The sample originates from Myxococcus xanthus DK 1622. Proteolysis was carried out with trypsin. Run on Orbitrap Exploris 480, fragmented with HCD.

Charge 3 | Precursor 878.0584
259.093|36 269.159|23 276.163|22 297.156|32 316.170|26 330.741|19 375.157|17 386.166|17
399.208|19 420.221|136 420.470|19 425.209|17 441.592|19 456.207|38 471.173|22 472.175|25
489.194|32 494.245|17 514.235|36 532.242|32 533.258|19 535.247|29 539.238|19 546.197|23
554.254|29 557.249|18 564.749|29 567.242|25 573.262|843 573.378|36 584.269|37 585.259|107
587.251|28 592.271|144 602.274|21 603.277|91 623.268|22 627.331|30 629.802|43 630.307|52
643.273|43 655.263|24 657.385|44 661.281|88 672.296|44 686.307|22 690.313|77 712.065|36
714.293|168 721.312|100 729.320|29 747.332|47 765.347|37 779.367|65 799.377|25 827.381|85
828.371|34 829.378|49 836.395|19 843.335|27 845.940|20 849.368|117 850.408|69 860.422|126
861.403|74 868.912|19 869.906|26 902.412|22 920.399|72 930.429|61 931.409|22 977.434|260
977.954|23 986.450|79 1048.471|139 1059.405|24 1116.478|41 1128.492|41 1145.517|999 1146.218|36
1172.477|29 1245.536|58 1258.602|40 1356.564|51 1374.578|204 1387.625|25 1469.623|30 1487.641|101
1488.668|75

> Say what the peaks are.
276.163 -> y2 | 420.221 -> y4 | 535.247 -> y5 | 592.271 -> y6 | 721.312 -> y7 | 849.368 -> y8 | 920.399 -> y9 | 977.434 -> y10 | 1048.471 -> y11 | 1145.517 -> y12 | 573.262 -> y12++ | 1258.602 -> y13 | 629.802 -> y13++ | 1387.625 -> y14 | 902.412 -> y18++ | 986.450 -> y20++ | 316.170 -> b3 | 532.242 -> b5 | 661.281 -> b6 | 829.378 -> b8 | 930.429 -> b9 | 1116.478 -> b11 | 1245.536 -> b12 | 1374.578 -> b13 | 1487.641 -> b14 | 1128.492 -> y12-NH3 | 564.749 -> y12-NH3++ | 977.954 -> y20-NH3++ | 399.208 -> b4-H2O | 514.235 -> b5-H2O | 643.273 -> b6-H2O | 1356.564 -> b13-H2O | 1469.623 -> b14-H2O | 259.093 -> int(EE) | 297.156 -> int(PAGA) | 386.166 -> int(GAQE) | 456.207 -> int(PATGE) | 554.254 -> int(PAGAQE) | 630.307 -> y13++ isotope

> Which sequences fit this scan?
#1 AMLTDEPATGEEELPAGAQEGDGSTR, probability 0.99

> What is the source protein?
FHA domain protein (MXAN_1361, Q1DCK5), residues 94 to 119.